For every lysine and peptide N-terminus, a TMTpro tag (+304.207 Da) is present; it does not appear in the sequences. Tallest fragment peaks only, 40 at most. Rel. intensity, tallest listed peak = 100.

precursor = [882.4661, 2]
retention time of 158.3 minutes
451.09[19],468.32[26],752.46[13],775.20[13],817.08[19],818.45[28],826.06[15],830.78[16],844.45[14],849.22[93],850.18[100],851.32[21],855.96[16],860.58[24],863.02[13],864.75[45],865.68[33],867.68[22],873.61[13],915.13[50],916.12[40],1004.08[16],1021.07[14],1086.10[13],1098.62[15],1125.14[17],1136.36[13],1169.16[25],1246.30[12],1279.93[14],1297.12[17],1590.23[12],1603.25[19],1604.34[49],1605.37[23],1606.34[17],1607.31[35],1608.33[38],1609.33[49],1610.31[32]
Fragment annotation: no assignments
Possible sequences: not identified
Neutral mass: 1762.918 Da

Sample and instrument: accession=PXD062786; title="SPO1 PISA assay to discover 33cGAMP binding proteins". Biological source: Bacillus phage SPO1. Experimental condition: material: phage-infected cell lysate; extract: soluble protein after heat treatment (PISA); multiplexed conditions: buffer control, 3′3′-cGAMP 200 µM, 3′3′-cGG 200 µM; heat gradient 48–58 °C. The digest was prepared with trypsin. Instrument = Orbitrap Eclipse; fragmentation = CID. Fragment m/z values are accurate only to about 0.5.